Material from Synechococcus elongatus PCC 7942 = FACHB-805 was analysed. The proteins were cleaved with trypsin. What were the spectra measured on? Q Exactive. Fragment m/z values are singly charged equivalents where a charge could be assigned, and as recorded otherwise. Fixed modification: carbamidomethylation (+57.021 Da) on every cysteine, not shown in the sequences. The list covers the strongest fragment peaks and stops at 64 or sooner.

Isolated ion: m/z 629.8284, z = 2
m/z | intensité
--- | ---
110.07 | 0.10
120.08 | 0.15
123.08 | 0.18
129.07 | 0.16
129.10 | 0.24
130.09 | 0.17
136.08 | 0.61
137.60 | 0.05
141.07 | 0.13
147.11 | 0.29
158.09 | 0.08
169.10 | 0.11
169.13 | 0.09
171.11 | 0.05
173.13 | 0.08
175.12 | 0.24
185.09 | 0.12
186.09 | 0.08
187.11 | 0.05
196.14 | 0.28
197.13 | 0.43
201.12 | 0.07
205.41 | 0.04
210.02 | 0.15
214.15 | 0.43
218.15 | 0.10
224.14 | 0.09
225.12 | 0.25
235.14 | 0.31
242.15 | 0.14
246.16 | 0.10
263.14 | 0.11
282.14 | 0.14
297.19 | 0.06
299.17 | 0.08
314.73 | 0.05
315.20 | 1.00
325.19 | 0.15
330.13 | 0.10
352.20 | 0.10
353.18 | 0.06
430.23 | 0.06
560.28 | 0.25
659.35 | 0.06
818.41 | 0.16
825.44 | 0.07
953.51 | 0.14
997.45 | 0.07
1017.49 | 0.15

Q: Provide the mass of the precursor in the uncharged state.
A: The expression (m/z − 1.00728) × 2 evaluates to 1257.642 Da.

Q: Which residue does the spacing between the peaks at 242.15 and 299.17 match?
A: The difference is 57.02, which corresponds to glycine (G), residue mass 57.02.

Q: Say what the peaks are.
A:
- 147.11: y1
- 218.15: y2
- 315.20: y3
- 430.23: y4
- 818.41: y8
- 1017.49: y11
- 242.15: b2
- 299.17: b3
- 129.10: y1-H2O
- 130.09: y1-NH3
- 201.12: y2-NH3
- 297.19: y3-H2O
- 224.14: b2-H2O
- 225.12: b2-NH3
- 282.14: b3-NH3
- 352.20: b4-H2O
- 353.18: b4-NH3
- 214.15: a2
- 129.07: GA internal
- 169.10: PA internal
- 171.11: LG internal

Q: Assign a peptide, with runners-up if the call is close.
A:
1. QLGAAGM[Oxidation]LADPAK 0.99

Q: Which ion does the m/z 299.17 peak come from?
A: Identity of m/z 299.17: b3 - the first 3 residues (QLG), charge 1+.

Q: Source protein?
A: Glucose-6-phosphate 1-dehydrogenase (zwf, P29686), residues 149 to 161.

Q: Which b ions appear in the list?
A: b2 and b3.